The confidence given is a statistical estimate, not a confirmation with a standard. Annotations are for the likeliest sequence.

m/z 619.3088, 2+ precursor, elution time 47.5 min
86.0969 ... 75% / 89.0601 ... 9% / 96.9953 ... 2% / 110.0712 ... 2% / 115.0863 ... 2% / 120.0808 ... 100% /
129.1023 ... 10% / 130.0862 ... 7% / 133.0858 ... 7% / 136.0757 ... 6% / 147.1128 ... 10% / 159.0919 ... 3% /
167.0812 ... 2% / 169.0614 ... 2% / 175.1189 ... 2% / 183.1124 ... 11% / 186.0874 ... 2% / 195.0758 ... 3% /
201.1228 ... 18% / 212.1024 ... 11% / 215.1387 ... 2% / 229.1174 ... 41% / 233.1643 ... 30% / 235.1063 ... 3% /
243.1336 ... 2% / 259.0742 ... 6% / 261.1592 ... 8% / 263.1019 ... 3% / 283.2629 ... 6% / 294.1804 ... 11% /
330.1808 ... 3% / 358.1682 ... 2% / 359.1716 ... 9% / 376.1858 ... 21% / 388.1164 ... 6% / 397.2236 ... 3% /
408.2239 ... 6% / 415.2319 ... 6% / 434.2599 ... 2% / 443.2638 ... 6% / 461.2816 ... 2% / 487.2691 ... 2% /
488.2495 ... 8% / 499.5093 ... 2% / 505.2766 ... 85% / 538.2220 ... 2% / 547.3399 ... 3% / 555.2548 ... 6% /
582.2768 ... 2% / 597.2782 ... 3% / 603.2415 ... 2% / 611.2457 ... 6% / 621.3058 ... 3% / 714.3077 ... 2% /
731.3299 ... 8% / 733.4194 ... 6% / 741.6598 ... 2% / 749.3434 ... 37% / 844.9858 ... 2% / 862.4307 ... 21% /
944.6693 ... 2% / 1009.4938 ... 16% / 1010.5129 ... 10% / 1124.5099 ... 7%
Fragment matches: 120.0808 F immonium; 505.2766 y4; 86.0969 L/I immonium; 229.1174 b2; 749.3434 y6; 233.1643 int(FI-CO); 376.1858 b3; 862.4307 y7; 201.1228 a2; 1009.4938 y8; 294.1804 y2; 212.1024 int(PN); 129.1023 y1-H2O; 147.1128 y1; 359.1716 int(PNF); 488.2495 y4-NH3; 261.1592 int(FI); 731.3299 y6-H2O; 130.0862 y1-NH3; 1124.5099 y9; 408.2239 y3; 263.1019 int(DF); 235.1063 int(DF-CO); 243.1336 int(IE); 215.1387 int(IE-CO)
Likeliest peptide: LDFIEDPNFK
Match probability: 0.99
Theoretical neutral mass: 1236.6027 Da | Intensity explained: 79% | Bond coverage: 8 of 9 | Protein: Voltage-dependent calcium channel subunit alpha-2/delta-2 (Cacna2d2, Q6PHS9) | Residues the ladder does not order: E5-D6

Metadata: The analysed material came from Mus musculus. The sample: medium: heavy lysine (13C6-lysine) diet. Cleavage enzyme: trypsin. Instrument: Q Exactive (fragmentation by HCD).